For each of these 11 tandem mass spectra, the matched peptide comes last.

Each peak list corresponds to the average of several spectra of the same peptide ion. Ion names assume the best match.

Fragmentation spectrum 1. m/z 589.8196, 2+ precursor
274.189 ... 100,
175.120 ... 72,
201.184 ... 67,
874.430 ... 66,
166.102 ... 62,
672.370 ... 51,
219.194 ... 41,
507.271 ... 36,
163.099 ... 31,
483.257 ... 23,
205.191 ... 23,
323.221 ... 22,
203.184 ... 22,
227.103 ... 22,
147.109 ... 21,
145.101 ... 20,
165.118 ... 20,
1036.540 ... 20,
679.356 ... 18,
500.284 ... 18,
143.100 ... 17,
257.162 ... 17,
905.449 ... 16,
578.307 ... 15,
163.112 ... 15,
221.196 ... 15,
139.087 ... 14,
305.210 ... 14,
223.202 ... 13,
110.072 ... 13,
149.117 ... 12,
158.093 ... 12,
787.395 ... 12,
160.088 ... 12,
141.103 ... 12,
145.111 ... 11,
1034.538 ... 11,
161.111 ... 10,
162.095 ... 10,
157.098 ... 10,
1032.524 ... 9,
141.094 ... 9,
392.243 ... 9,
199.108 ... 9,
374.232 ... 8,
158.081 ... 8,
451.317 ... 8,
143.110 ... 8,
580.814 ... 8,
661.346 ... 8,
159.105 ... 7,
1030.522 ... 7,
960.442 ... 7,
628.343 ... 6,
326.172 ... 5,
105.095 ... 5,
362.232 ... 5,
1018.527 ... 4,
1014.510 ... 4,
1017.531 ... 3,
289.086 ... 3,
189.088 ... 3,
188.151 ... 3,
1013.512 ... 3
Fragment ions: 175.120 y1+, 274.189 y2+, 500.284 y4+, 672.370 y6+, 787.395 y7+, 392.243 b1+, 507.271 b2+, 578.307 b3+, 679.356 b4+, 905.449 b6+, 158.093 y1-NH3+, 257.162 y2-NH3+, 483.257 y4-NH3+, 661.346 b4-H2O+, 580.814 parent-H2O++, 326.172 internal PEV, 305.210 cleaved tag
First choice: [iTRAQ8plex]-SDATPEVR (confidence 99%)
Calculated monoisotopic mass: 1177.6246 Da; Bonds covered: 6 of 7

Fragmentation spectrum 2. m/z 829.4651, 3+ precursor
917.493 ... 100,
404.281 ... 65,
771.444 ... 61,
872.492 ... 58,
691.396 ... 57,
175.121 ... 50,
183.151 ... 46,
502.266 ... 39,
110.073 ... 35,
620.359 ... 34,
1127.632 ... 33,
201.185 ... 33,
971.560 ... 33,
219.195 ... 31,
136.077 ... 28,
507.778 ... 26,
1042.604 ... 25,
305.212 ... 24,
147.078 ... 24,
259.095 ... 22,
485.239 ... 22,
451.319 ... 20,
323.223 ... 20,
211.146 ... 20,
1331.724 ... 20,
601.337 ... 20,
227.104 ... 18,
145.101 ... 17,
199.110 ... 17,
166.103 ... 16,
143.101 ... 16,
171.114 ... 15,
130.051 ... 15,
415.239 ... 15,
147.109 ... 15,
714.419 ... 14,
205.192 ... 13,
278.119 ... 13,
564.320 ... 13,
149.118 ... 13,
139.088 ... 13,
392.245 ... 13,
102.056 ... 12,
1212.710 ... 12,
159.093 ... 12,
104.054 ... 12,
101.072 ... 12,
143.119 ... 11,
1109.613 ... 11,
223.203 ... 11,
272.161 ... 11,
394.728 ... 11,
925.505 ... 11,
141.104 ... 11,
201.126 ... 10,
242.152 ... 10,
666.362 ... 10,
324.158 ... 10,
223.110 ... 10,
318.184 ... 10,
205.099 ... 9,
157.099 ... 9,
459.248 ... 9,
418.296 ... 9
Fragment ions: 175.121 y1+, 502.266 y4+, 601.337 y5+, 714.419 y6+, 771.444 y7+, 872.492 y8+, 971.560 y9+, 1042.604 y10+, 1212.710 y12+, 392.245 b1+, 620.359 b3+, 691.396 b4+, 917.493 b6+, 1127.632 b8+, 1331.724 b10+, 485.239 y4-NH3+, 925.505 y18-NH3++, 1109.613 b8-H2O+, 143.119 internal GL-CO, 171.114 internal GL, 183.151 internal PI-CO, 199.110 internal PT, 201.126 internal VT, 205.099 internal FG, 211.146 internal PI, 227.104 internal PE, 242.152 internal GLA, 272.161 internal AVT, 318.184 internal IFG, 324.158 internal PEP, 415.239 internal PIFG, 102.056 immonium E, 305.212 cleaved tag
First choice: [iTRAQ8plex]-SIDAPEPIFGLAVTGIVPTER (confidence 99%)
Calculated monoisotopic mass: 2485.3735 Da; Bonds covered: 15 of 20

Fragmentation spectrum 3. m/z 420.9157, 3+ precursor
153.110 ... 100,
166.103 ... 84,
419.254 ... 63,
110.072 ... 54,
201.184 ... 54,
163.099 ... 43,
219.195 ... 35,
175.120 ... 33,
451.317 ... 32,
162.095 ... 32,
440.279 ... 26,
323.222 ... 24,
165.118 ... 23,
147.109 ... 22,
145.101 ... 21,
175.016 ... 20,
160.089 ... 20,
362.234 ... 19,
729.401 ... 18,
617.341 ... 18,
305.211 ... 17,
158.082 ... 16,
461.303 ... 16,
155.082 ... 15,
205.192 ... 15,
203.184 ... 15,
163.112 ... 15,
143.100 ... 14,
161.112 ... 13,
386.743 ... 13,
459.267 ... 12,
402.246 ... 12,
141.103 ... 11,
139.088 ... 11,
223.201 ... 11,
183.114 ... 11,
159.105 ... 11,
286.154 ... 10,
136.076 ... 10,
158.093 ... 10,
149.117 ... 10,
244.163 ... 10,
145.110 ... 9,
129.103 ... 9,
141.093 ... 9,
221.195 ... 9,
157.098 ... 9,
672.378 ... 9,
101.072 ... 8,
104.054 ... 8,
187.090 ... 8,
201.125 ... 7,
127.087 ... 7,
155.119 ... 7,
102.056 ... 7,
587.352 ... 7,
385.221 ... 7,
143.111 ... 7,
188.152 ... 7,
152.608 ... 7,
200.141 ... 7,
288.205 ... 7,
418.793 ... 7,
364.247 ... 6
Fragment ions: 175.120 y1+, 288.205 y2+, 402.246 y3+, 672.378 y6+, 729.401 y7+, 419.254 b1+, 158.093 y1-NH3+, 385.221 y3-NH3+, 305.211 cleaved tag
First choice: [iTRAQ8plex]-NLGGNVNIR (confidence 90%)
Calculated monoisotopic mass: 1259.7253 Da; Bonds covered: 6 of 8

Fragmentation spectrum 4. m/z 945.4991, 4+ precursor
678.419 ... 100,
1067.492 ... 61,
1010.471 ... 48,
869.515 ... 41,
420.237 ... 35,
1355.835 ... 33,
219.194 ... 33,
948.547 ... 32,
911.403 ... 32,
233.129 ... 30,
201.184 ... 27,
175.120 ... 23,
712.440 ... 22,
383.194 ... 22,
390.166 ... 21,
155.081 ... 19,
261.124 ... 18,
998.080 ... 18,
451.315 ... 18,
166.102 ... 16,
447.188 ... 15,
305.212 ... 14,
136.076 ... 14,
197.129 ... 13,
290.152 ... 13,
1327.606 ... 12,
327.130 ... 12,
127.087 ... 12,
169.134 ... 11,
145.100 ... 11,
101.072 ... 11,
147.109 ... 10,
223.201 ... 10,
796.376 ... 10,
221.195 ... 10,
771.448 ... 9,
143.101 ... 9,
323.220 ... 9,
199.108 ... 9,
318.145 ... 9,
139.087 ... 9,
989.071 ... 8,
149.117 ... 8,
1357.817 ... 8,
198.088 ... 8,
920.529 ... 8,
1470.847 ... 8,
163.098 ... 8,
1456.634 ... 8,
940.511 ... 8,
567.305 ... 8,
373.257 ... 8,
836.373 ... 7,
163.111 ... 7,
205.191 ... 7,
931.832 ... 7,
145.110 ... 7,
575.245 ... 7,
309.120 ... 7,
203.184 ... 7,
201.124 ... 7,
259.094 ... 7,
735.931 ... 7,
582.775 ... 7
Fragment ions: 175.120 y1+, 373.257 y3+, 712.440 y6+, 1355.835 y9+, 678.419 y9++, 1470.847 y10+, 735.931 y10++, 771.448 y11++, 869.515 y13++, 948.547 y15++, 998.080 y16++, 420.237 b1+, 567.305 b2+, 796.376 b4+, 911.403 b5+, 1010.471 b6+, 1067.492 b7+, 1327.606 b9+, 1456.634 b10+, 989.071 y16-H2O++, 127.087 internal GP-CO, 155.081 internal GP, 169.134 internal PV-CO, 197.129 internal PV, 199.108 internal TP, 201.124 internal SL, 233.129 internal PY-CO, 261.124 internal PY, 318.145 internal GPY, 327.130 internal DPN, 383.194 internal PVAD, 390.166 internal PYE, 447.188 internal GPYE, 101.072 immonium Q, 136.076 immonium Y, 305.212 cleaved tag
First choice: [iTRAQ8plex]-N[Deamidated]FNDDVGPYEQSLVGTPVADPNK[iTRAQ8plex]PLEVVR (confidence 99%)
Calculated monoisotopic mass: 3777.9675 Da; Bonds covered: 17 of 28

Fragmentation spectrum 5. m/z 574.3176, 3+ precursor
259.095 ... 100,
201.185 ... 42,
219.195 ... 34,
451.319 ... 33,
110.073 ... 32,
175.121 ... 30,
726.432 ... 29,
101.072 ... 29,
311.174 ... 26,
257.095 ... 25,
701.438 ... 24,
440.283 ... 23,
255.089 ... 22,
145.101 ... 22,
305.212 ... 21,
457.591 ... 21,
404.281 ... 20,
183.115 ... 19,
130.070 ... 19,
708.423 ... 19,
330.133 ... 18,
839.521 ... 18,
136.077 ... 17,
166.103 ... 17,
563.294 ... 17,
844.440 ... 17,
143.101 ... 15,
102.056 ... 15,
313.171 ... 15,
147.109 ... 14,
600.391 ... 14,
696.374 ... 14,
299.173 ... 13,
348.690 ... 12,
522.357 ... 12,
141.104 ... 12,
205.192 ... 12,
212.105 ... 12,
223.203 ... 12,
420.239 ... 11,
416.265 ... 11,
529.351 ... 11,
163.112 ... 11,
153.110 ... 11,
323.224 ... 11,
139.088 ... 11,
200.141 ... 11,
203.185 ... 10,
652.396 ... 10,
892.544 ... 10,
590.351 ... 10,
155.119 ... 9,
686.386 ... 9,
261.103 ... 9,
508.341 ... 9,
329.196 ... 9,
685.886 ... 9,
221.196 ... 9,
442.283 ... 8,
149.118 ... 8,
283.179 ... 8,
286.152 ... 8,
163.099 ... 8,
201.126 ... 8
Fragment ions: 175.121 y1+, 416.265 y3+, 529.351 y4+, 600.391 y5+, 701.438 y6+, 404.281 b1+, 590.351 b3+, 286.152 y2-NH3+, 101.072 immonium Q, 102.056 immonium E, 305.212 cleaved tag
First choice: [iTRAQ8plex]-VGEEN[Deamidated]SVTAIIQR (confidence 90%)
Calculated monoisotopic mass: 1719.9310 Da; Bonds covered: 7 of 12

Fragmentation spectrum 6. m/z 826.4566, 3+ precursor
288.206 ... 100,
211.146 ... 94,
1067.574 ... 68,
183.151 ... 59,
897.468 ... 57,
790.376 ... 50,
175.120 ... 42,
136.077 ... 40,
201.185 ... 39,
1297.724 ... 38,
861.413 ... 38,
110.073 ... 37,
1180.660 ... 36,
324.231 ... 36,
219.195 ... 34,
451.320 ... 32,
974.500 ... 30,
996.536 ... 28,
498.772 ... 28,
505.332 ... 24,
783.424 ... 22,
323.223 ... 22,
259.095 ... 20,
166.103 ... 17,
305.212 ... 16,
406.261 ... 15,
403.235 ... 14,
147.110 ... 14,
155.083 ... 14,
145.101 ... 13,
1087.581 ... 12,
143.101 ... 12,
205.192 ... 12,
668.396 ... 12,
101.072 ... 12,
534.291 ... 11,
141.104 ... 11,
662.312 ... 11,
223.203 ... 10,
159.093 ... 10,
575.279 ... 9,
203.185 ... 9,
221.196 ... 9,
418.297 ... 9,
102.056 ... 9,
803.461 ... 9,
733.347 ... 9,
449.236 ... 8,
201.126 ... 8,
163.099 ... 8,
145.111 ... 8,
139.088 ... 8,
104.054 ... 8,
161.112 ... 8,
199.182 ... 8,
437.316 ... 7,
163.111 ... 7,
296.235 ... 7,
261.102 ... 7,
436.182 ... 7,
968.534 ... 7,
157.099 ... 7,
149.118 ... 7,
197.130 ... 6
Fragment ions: 175.120 y1+, 288.206 y2+, 403.235 y3+, 575.279 y5+, 662.312 y6+, 733.347 y7+, 790.376 y8+, 861.413 y9+, 974.500 y10+, 1087.581 y11+, 1297.724 y13+, 406.261 b1+, 505.332 b2+, 668.396 b3+, 783.424 b4+, 897.468 b5+, 996.536 b6+, 1067.574 b7+, 1180.660 b8+, 968.534 a6+, 183.151 internal IP-CO, 211.146 internal IP, 324.231 internal IPL, 437.316 internal IPLI, 136.077 immonium Y, 305.212 cleaved tag
First choice: [iTRAQ8plex]-TVYDNVAIPLIIAGASGDDIR (confidence 99%)
Calculated monoisotopic mass: 2476.3480 Da; Bonds covered: 18 of 20

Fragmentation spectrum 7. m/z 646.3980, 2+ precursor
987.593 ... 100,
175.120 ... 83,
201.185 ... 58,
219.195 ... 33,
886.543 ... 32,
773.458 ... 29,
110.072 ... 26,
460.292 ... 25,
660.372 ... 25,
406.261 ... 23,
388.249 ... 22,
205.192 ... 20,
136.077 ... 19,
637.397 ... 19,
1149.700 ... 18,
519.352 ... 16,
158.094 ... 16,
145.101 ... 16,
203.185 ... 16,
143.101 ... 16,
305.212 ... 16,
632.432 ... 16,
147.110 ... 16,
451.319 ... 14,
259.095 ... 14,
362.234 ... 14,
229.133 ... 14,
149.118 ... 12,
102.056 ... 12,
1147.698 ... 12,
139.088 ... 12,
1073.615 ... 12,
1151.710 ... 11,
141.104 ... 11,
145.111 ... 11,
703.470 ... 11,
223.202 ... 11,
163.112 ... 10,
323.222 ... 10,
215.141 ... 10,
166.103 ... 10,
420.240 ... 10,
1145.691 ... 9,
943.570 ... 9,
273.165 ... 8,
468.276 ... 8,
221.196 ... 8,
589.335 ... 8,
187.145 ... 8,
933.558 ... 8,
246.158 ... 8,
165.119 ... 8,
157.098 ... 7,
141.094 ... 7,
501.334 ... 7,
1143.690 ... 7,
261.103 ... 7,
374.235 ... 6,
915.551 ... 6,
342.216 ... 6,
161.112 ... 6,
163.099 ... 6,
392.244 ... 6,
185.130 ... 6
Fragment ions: 175.120 y1+, 246.158 y2+, 460.292 y4+, 589.335 y5+, 660.372 y6+, 773.458 y7+, 886.543 y8+, 406.261 b1+, 519.352 b2+, 632.432 b3+, 703.470 b4+, 933.558 b6+, 158.094 y1-NH3+, 229.133 y2-NH3+, 342.216 y3-NH3+, 501.334 b2-H2O+, 915.551 b6-H2O+, 637.397 parent-H2O++, 102.056 immonium E, 305.212 cleaved tag
First choice: [iTRAQ8plex]-TLLAETLAR (confidence 99%)
Calculated monoisotopic mass: 1290.7814 Da; Bonds covered: 8 of 8

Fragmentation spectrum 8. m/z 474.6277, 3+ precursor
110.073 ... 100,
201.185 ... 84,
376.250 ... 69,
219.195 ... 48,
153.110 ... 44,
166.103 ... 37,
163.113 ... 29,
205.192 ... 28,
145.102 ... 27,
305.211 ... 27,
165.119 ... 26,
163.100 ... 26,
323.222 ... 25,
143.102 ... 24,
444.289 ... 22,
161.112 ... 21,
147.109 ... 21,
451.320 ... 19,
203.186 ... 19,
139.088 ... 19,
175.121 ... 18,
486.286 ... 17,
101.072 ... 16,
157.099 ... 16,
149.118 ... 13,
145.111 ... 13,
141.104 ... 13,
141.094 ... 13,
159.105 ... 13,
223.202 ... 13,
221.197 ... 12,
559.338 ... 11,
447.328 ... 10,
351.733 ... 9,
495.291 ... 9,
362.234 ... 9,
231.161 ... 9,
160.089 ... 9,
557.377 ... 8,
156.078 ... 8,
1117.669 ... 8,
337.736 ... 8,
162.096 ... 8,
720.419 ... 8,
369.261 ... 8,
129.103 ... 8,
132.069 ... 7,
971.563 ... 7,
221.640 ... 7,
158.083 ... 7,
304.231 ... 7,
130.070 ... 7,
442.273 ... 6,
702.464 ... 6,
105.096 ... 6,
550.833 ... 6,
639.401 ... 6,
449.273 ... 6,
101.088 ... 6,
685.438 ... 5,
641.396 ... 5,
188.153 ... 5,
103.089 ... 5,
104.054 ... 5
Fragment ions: 451.320 y1+, 720.419 y4+, 231.161 b1++, 702.464 b3+, 351.733 b3++, 971.563 b6+, 486.286 b6++, 557.377 b2-NH3+, 685.438 b3-NH3+, 101.072 immonium Q, 305.211 cleaved tag
First choice: [iTRAQ8plex]-RIQPGDK[iTRAQ8plex] (confidence 90%)
Calculated monoisotopic mass: 1420.8612 Da; Bonds covered: 3 of 6

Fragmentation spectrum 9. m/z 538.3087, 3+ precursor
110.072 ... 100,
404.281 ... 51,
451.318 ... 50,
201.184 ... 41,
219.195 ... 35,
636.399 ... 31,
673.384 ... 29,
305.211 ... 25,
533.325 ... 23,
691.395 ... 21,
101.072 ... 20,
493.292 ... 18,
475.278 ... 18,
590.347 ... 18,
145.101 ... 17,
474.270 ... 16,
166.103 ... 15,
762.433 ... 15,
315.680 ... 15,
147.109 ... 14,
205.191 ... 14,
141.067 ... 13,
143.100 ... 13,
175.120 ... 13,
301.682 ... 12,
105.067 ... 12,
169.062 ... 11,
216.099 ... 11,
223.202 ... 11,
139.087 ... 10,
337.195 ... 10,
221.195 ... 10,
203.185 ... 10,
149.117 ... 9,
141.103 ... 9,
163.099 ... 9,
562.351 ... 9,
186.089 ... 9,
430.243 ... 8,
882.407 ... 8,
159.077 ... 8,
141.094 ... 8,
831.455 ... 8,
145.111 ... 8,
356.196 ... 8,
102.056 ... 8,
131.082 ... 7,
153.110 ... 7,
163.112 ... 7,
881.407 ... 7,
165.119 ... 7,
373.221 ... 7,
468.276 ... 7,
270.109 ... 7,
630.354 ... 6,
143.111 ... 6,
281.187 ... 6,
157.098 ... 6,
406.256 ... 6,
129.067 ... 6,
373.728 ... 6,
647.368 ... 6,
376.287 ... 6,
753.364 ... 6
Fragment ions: 451.318 y1+, 636.399 y3+, 404.281 b1+, 533.325 b2+, 590.347 b3+, 691.395 b4+, 762.433 b5+, 673.384 b4-H2O+, 831.455 b6-H2O+, 376.287 a1+, 562.351 a3+, 101.072 immonium Q, 102.056 immonium E, 305.211 cleaved tag
First choice: [iTRAQ8plex]-VEGTASQGQK[iTRAQ8plex] (confidence 99%)
Calculated monoisotopic mass: 1611.9042 Da; Bonds covered: 7 of 9

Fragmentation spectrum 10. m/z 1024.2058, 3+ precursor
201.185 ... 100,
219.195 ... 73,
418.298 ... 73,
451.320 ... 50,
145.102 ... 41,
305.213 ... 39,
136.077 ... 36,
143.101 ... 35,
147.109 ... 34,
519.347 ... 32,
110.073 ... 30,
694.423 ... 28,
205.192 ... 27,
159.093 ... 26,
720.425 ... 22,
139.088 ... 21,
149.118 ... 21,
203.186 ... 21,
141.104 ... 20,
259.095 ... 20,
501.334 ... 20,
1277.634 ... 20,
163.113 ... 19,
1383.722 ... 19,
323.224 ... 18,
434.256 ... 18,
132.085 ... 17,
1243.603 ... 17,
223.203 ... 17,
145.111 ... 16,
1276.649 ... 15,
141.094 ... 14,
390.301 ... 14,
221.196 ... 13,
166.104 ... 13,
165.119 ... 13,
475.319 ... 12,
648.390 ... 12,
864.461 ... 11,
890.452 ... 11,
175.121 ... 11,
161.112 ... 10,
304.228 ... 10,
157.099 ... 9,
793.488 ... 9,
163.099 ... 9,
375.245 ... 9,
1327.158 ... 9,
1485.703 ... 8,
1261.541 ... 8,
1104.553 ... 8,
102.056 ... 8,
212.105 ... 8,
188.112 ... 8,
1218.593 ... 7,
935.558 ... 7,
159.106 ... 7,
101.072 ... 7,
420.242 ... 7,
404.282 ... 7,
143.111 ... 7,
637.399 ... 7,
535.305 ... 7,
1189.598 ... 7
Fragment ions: 451.320 y1+, 637.399 y2+, 694.423 y3+, 793.488 y4+, 935.558 y6+, 1276.649 y19++, 1327.158 y20++, 418.298 b1+, 519.347 b2+, 890.452 b12++, 501.334 b2-H2O+, 390.301 a1+, 101.072 immonium Q, 102.056 immonium E, 159.093 immonium W, 305.213 cleaved tag
First choice: [iTRAQ8plex]-LTPNFSTWRPC[Carbamidomethyl]DQVEAAVGWK[iTRAQ8plex] (confidence 90%)
Calculated monoisotopic mass: 3069.5956 Da; Bonds covered: 8 of 20

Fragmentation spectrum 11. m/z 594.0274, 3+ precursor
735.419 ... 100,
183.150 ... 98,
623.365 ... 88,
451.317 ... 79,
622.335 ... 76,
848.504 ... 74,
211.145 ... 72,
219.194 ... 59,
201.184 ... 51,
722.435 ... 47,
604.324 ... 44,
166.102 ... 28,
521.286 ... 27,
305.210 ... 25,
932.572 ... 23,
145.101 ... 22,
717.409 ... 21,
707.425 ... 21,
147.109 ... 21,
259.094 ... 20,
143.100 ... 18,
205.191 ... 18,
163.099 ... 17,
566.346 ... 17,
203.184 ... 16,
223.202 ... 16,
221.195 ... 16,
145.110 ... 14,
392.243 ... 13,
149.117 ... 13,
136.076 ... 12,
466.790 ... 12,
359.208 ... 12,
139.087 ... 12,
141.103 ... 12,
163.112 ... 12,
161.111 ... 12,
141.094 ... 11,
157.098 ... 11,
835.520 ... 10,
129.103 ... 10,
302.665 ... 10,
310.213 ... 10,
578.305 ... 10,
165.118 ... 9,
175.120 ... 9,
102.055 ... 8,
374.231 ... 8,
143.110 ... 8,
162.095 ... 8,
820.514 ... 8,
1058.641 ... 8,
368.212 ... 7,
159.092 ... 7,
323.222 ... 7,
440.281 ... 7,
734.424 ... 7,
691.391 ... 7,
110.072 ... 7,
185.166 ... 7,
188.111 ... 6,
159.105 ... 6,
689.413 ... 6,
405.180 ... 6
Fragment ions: 451.317 y1+, 566.346 y2+, 623.365 y3+, 722.435 y4+, 835.520 y5+, 932.572 y6+, 466.790 y6++, 392.243 b1+, 521.286 b2+, 622.335 b3+, 735.419 b4+, 848.504 b5+, 1058.641 b7+, 604.324 b3-H2O+, 717.409 b4-H2O+, 707.425 a4+, 820.514 a5+, 129.103 internal VG-CO, 157.098 internal VG, 183.150 internal LP-CO, 211.145 internal LP, 310.213 internal PLV, 102.055 immonium E, 305.210 cleaved tag
First choice: [iTRAQ8plex]-SETLLPLVGDK[iTRAQ8plex] (confidence 99%)
Calculated monoisotopic mass: 1779.0603 Da; Bonds covered: 10 of 10

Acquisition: Sample origin: Escherichia coli. These are HCD spectra.